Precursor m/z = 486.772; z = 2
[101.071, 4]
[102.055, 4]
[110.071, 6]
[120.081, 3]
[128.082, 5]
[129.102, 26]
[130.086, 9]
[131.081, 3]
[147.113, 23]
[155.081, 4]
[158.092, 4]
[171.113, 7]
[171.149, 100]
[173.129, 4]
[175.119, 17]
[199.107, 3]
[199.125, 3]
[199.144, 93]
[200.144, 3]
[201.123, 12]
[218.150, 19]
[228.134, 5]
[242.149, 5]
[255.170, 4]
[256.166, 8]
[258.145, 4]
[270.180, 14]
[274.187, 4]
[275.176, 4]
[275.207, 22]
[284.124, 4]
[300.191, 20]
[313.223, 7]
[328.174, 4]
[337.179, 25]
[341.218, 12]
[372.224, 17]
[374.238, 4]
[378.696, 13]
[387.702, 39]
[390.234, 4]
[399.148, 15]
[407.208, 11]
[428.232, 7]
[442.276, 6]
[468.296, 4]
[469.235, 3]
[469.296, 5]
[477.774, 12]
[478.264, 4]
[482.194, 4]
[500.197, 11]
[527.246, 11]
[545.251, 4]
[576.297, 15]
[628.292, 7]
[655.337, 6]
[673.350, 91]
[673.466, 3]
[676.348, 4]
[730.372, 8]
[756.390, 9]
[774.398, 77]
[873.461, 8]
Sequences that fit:
1. VVTPGEDKK [confident, 99%]
PTMs: none
Molecular formula: C42H73N11O15
Theoretical neutral mass: 971.5288 Da
Cleavages seen: 7 of 8
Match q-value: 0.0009
Fragment annotation: 102.055 [imm E] | 129.102 [y1-H2O] | 130.086 [y1-NH3] | 147.113 [y1] | 155.081 [internal PG] | 171.113 [internal TP-CO] | 171.149 [a2] | 173.129 [internal VT-CO] | 199.107 [internal TP] | 199.144 [b2] | 201.123 [internal VT] | 275.207 [y2] | 284.124 [internal PGE] | 300.191 [b3] | 328.174 [y6-H2O^2] | 337.179 [y6^2] | 372.224 [y3-H2O] | 378.696 [y7-H2O^2] | 387.702 [y7^2] | 390.234 [y3] | 399.148 [internal PGED] | 428.232 [y8-H2O^2] | 527.246 [internal PGEDK] | 576.297 [y5] | 655.337 [y6-H2O] | 673.350 [y6] | 756.390 [y7-H2O] | 774.398 [y7] | 873.461 [y8]

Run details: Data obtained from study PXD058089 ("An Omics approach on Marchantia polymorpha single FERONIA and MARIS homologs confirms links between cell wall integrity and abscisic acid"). The sample under study is from Marchantia polymorpha. Recorded for this sample: run type: fraction series; material: thallus with rhizoids; pooled conditions: Tak-1, Tak-2, Mpfer-1, Mpmri-1; extract: strong cation exchange fractionation; fraction: SCX fraction 5. The protein sample was treated with trypsin for digestion. Note that the data were acquired on Q Exactive Plus with HCD fragmentation.